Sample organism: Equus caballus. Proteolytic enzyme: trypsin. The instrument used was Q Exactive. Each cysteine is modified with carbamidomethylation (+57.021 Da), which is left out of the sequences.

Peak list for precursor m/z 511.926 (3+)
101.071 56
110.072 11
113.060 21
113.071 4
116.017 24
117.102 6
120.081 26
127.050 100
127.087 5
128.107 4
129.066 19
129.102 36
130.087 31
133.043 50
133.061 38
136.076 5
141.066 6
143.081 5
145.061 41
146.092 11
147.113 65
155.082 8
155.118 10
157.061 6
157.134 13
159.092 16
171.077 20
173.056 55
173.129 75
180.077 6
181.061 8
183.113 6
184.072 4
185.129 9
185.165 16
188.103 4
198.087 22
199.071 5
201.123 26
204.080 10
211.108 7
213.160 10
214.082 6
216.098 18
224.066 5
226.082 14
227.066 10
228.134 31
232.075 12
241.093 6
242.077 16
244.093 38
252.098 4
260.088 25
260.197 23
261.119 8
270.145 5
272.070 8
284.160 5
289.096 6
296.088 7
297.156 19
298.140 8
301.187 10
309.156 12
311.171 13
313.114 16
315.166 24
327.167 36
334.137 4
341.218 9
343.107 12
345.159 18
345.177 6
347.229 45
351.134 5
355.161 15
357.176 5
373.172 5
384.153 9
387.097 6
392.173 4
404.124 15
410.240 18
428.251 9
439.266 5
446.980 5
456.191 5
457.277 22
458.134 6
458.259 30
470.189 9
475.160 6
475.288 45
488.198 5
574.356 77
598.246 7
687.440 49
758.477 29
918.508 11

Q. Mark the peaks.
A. 147.113 -> y1 +K, 260.197 -> y2 +I, 347.229 -> y3 +S, 475.288 -> y4 +Q, 574.356 -> y5 +V, 687.440 -> y6 +L, 758.477 -> y7 +A, 918.508 -> y8 +C, 173.056 -> b2 +GD, 260.088 -> b3 +S, 373.172 -> b4 +I, 488.198 -> b5 +D, 129.102 -> y1-H2O, 130.087 -> y1-NH3, 457.277 -> y4-H2O, 458.259 -> y4-NH3, 242.077 -> b3-H2O, 355.161 -> b4-H2O, 470.189 -> b5-H2O, 598.246 -> b6-H2O, 145.061 -> a2, 345.177 -> a4, 297.156 -> internal VQS-H2O, 315.166 -> internal VQS, 341.218 -> internal LVQ, 345.159 -> internal CAL, 357.176 -> internal IDQ, 404.124 -> internal DQC, 428.251 -> internal LVQS, 475.160 -> internal DQCA, 101.071 -> Q immonium, 133.043 -> C(cam) immonium

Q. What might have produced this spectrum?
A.
- GDSIDQCALVQSIK (99%)